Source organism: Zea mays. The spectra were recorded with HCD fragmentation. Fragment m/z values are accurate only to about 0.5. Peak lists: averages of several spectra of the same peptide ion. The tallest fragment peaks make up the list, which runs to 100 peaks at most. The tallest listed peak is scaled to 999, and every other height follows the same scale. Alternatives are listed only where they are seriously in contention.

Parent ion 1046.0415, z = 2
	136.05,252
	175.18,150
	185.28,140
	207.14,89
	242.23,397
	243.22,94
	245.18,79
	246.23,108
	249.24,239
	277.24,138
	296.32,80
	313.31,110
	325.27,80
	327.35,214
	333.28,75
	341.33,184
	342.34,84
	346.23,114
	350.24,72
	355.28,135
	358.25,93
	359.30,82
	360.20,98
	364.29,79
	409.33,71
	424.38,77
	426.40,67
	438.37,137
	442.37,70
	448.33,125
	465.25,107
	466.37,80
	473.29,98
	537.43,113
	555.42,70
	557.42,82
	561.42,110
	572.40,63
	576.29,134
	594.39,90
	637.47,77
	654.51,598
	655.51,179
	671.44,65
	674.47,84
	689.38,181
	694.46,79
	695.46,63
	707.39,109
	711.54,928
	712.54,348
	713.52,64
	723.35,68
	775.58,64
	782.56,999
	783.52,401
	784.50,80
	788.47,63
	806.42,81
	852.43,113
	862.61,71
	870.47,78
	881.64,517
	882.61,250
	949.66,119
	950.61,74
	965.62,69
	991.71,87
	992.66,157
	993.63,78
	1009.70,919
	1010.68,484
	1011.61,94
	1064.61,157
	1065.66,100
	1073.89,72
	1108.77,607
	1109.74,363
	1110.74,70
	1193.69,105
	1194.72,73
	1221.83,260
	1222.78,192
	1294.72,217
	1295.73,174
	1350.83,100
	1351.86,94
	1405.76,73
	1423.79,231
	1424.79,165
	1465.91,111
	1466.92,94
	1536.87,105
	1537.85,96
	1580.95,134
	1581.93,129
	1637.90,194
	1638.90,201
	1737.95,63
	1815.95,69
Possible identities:
1. YLSFDDELVQVAGPPTIAR | very strong
Mods: none
Intensity explained: 62%
Bond coverage: 16 of 18
Assignments: y1 = 175.18, y2 = 246.23, a2 = 249.24, b2 = 277.24, y3-H2O = 341.33, b3-H2O = 346.23, y3 = 359.30, b3 = 364.29, y4-H2O = 442.37, y5 = 557.42, y6-NH3 = 637.47, y6 = 654.51, y6 isotope = 655.51, y7-NH3 = 694.46, y7 = 711.54, y7 isotope = 712.54, b6-H2O = 723.35, y8 = 782.56, y8 isotope = 783.52, b7-H2O = 852.43, b7 = 870.47, y9 = 881.64, y9 isotope = 882.61, b8-H2O = 965.62, y10-H2O = 991.71, y10-NH3 = 992.66, y10-NH3 isotope = 993.63, y10 = 1009.70, y10 isotope = 1010.68, b9-H2O = 1064.61, b9-H2O isotope = 1065.66, y11 = 1108.77, y11 isotope = 1109.74, b10-NH3 = 1193.69, b10-NH3 isotope = 1194.72, y12 = 1221.83, y12 isotope = 1222.78, y13 = 1350.83, y13 isotope = 1351.86, y14 = 1465.91, y14 isotope = 1466.92, y15 = 1580.95, y15 isotope = 1581.93